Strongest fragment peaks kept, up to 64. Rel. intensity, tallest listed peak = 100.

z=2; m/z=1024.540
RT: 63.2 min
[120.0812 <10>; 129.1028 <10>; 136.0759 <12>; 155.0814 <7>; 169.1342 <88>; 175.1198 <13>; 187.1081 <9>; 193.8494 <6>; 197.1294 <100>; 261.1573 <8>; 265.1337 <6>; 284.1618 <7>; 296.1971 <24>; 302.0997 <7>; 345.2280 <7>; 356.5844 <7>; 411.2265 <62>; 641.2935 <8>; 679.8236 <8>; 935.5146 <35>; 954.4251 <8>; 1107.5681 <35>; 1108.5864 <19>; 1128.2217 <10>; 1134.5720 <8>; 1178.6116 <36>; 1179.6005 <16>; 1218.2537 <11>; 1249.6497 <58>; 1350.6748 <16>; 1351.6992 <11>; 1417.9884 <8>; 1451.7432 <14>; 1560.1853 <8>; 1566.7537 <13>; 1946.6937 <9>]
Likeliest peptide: SVPVVDTTAAGDSFTAALAVR
Confidence: secure
Modified residues: none
Bond coverage: 11 of 20
Measured neutral mass: 2047.065 Da
Residues whose order the peaks leave open: S1-V2, G11-D12, S13-L18, A19-V20
Assigned peaks:
120.0812,Imm-F
175.1198,y1
187.1081,b2
284.1618,b3
296.1971,internal VPV
345.2280,y3
935.5146,y9
1107.5681,y11
1178.6116,y12
1249.6497,y13
1350.6748,y14
1451.7432,y15
1566.7537,y16

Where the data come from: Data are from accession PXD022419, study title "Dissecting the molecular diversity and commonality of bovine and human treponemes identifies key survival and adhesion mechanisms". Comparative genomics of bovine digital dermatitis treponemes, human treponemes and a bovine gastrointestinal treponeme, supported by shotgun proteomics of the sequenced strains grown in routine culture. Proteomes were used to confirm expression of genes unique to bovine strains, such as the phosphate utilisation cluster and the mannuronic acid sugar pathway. Sample details: material: cell pellet. The enzyme used for digestion was trypsin. Mass spectrometer: Q Exactive.